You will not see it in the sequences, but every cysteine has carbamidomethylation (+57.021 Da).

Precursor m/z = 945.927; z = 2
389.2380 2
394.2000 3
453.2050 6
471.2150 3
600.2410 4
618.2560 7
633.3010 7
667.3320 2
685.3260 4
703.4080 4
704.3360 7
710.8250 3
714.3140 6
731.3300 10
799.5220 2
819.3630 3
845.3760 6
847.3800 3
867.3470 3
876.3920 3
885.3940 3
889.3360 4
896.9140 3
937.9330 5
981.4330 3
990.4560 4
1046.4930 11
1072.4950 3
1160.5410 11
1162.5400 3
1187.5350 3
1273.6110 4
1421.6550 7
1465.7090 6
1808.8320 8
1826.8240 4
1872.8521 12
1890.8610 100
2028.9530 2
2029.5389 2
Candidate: EGANVM(ox)INGLGDADEIEK 99%
Monoisotopic mass: 1889.8677 Da
Share of listed intensity explained: 70%
Cleavages seen: 9 of 17
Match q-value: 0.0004
Measured neutral mass: 1889.839 Da
Residues the ladder does not order: E1-V5, G9-L10, D14-E15, I16-K18
Matched peaks: y(3) (389.2380), b(5)-H2O (453.2050), b(5) (471.2150), b(6)-H2O (600.2410), b(6) (618.2560), y(5) (633.3010), b(7)-CH4SO (667.3320), y(6) (704.3360), y(13)++ (710.8250), b(7)-NH3 (714.3140), b(7) (731.3300), y(7) (819.3630), b(8) (845.3760), y(8) (876.3920), y(10) (1046.4930), b(11) (1072.4950), y(11) (1160.5410), b(12) (1187.5350), y(12) (1273.6110), prec (1890.8610)

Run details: Protein cleavage by trypsin. What were the spectra measured on? timsTOF Pro.